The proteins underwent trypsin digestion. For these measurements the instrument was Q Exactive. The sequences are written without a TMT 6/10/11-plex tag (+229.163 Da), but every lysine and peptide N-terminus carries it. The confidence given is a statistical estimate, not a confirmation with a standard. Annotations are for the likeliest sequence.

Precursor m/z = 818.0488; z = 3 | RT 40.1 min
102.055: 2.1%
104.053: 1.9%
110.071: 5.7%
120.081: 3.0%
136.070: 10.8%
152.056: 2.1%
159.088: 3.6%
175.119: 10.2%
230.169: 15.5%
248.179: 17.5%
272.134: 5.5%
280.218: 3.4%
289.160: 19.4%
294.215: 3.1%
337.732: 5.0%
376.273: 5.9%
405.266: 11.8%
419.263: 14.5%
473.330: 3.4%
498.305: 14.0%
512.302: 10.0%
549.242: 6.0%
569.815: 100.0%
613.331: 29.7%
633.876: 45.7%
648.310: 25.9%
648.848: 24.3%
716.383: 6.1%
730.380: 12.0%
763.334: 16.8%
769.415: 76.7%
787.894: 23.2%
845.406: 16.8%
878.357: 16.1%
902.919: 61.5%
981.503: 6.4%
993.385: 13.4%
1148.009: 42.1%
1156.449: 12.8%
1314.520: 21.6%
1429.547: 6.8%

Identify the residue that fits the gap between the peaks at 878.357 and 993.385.
A difference of 115.028 is observed; it matches aspartate (D), residue mass 115.027.

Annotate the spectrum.
175.119 y1, 289.160 y2, 549.242 y4, 648.310 y5, 763.334 y6, 878.357 y7, 993.385 y8, 1156.449 y9, 1314.520 y11, 1429.547 y12, 294.215 b1++, 337.732 b2++, 419.263 b3++, 512.302 b4++, 569.815 b5++, 613.331 b6++, 648.848 b7++, 730.380 b8++, 787.894 b9++, 845.406 b10++, 902.919 b11++, 272.134 y2-NH3, 102.055 imm E, 104.053 imm M, 159.088 imm W, 230.169 tag ion

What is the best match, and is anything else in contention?
- KSYWDSAYDDDVMENR: 99%

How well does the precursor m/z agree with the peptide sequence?
The m/z calculates to 818.0546, so the error is -7.0 ppm.